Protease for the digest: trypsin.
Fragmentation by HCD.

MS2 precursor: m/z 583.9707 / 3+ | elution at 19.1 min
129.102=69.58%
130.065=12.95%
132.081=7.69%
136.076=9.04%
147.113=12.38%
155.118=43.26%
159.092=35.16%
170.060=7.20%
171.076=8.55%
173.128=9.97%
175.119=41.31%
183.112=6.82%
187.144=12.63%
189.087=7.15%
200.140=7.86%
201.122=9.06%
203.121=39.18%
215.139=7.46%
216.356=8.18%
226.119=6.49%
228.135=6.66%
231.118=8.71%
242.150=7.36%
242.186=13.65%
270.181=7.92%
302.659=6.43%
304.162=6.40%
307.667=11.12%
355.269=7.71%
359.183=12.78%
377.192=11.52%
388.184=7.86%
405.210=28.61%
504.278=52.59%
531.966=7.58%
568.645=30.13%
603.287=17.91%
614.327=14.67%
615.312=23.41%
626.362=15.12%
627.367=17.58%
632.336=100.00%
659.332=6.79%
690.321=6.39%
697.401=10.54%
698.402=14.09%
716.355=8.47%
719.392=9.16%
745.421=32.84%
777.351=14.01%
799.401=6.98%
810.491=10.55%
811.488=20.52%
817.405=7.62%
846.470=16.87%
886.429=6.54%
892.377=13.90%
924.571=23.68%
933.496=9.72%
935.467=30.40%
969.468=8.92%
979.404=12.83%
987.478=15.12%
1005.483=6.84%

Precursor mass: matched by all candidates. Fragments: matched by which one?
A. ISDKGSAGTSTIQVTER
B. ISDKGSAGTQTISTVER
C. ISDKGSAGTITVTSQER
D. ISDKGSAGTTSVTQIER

(A)

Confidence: very strong, 99%
Assigned peaks: TS-18 internal at 171.076 | a_2 at 173.128 | y_1 at 175.119 | b_2-18 at 183.112 | TI-28 internal at 187.144 | TS internal at 189.087 | QV-28 internal at 200.140 | b_2 at 201.122 | TI internal at 215.139 | QV internal at 228.135 | IQ internal at 242.150 | y_2 at 304.162 | y_5-18(2+) at 307.667 | y_3-17 at 388.184 | y_3 at 405.210 | y_4 at 504.278 | y_5-18 at 614.327 | y_5-17 at 615.312 | y_5 at 632.336 | b_7 at 659.332 | b_8 at 716.355 | y_6 at 745.421 | b_9-18 at 799.401 | b_9 at 817.405 | y_7 at 846.470 | b_10-18 at 886.429 | y_8 at 933.496 | b_11-18 at 987.478 | b_11 at 1005.483